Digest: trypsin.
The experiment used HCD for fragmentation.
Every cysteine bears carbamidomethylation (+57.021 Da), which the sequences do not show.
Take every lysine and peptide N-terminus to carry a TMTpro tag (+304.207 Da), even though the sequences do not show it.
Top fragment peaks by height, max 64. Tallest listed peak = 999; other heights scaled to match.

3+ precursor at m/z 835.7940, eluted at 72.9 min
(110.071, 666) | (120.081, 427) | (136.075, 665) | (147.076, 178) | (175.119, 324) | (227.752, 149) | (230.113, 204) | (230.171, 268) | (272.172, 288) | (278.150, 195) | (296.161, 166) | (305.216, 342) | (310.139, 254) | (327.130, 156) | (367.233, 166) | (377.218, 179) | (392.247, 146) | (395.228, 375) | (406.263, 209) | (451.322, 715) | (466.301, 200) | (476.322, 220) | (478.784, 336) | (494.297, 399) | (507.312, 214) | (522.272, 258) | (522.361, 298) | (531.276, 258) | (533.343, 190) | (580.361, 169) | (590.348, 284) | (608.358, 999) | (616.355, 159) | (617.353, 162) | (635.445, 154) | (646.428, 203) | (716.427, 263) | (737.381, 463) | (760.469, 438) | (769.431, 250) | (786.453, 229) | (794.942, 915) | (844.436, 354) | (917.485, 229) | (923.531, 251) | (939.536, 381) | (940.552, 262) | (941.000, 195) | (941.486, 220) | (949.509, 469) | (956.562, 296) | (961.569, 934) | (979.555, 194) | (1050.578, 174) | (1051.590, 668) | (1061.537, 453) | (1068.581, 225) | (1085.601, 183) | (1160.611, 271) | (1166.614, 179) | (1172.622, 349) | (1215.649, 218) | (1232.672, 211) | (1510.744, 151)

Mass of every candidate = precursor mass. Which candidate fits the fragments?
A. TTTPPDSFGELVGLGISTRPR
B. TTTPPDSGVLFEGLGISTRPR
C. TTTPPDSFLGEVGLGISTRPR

TTTPPDSGVLFEGLGISTRPR (B). The number of matched b and y ions is 13 for A, 16 for B and 13 for C.

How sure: confident
Explained peaks:
F immonium: 120.081
y1: 175.119
y2: 272.172
internal-TPP-H2O: 278.150
internal-TPP: 296.161
tag ion: 305.216
internal-PPD: 310.139
b1: 406.263
y9++: 478.784
b2: 507.312
a3: 580.361
b3-H2O: 590.348
b3: 608.358
y5: 616.355
y7-NH3: 769.431
y7: 786.453
y15++: 794.942
b6: 917.485
y9-NH3: 939.536
y18-NH3++: 941.000
y18++: 949.509
y9: 956.562
b8: 1061.537
y10-NH3: 1068.581
y10: 1085.601
b9: 1160.611
y11-NH3: 1215.649
y11: 1232.672